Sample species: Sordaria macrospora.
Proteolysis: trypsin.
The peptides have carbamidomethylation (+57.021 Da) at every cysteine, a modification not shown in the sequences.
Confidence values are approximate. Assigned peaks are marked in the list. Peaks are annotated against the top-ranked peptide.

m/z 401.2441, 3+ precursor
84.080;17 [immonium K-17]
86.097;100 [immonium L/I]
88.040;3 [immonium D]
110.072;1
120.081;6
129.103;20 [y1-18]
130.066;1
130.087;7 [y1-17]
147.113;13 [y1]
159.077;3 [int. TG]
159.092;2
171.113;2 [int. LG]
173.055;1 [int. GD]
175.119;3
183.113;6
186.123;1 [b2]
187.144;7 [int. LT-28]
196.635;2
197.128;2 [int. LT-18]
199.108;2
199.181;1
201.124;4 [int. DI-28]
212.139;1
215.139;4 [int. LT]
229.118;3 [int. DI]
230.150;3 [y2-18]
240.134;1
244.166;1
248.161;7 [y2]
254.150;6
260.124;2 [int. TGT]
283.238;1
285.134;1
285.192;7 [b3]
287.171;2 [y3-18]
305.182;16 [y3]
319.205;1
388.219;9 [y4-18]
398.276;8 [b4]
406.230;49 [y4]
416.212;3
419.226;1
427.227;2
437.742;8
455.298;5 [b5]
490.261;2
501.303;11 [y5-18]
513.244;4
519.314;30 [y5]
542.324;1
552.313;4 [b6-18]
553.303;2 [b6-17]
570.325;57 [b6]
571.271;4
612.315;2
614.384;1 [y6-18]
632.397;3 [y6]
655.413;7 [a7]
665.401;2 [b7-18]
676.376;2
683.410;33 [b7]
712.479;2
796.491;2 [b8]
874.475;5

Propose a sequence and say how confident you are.
KGVLGDILTGTK [secure]

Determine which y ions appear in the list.
y1, y2, y3, y4, y5 and y6.

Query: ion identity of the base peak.
The ion at m/z 86.097 is immonium L/I, corresponding to the immonium ion of leucine or isoleucine.

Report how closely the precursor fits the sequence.
From the calculated m/z, 401.2432, an error of +2.2 ppm follows.